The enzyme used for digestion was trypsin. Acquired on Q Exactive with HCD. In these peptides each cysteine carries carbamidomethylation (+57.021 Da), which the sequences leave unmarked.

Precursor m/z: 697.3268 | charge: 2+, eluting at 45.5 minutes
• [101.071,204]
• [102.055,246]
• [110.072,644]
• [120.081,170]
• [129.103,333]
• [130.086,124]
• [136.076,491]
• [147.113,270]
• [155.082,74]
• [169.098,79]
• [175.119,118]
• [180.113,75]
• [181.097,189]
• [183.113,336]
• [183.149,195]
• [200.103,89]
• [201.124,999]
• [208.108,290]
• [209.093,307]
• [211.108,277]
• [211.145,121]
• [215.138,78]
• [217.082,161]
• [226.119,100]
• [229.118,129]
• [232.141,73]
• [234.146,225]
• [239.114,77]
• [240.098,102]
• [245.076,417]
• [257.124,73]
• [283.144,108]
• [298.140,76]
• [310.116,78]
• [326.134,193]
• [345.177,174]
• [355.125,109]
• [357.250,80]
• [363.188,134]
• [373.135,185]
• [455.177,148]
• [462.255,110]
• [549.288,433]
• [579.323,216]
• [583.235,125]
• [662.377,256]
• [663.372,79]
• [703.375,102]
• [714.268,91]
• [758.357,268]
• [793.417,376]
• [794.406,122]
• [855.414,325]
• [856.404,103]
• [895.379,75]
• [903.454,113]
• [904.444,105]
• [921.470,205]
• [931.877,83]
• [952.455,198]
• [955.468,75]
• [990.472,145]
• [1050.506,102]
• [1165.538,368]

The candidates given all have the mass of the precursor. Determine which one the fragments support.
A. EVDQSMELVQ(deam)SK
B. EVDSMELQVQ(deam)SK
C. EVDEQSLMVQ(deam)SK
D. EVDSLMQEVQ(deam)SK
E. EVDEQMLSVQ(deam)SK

Candidate E: EVDEQMLSVQ(deam)SK.

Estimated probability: 0.99
Assigned peaks: {"147.113": "y1", "234.146": "y2", "363.188": "y3", "462.255": "y4", "549.288": "y5", "662.377": "y6", "793.417": "y7", "921.470": "y8", "1050.506": "y9", "1165.538": "y10", "229.118": "b2", "129.103": "y1-H2O", "130.086": "y1-NH3", "345.177": "y3-H2O", "903.454": "y8-H2O", "904.444": "y8-NH3", "211.108": "b2-H2O", "326.134": "b3-H2O", "455.177": "b4-H2O", "583.235": "b5-H2O", "714.268": "b6-H2O", "102.055": "a1", "201.124": "a2", "217.082": "internal Q(deam)S", "245.076": "internal DE", "355.125": "internal DEQ-H2O", "373.135": "internal DEQ", "101.071": "imm(Q)"}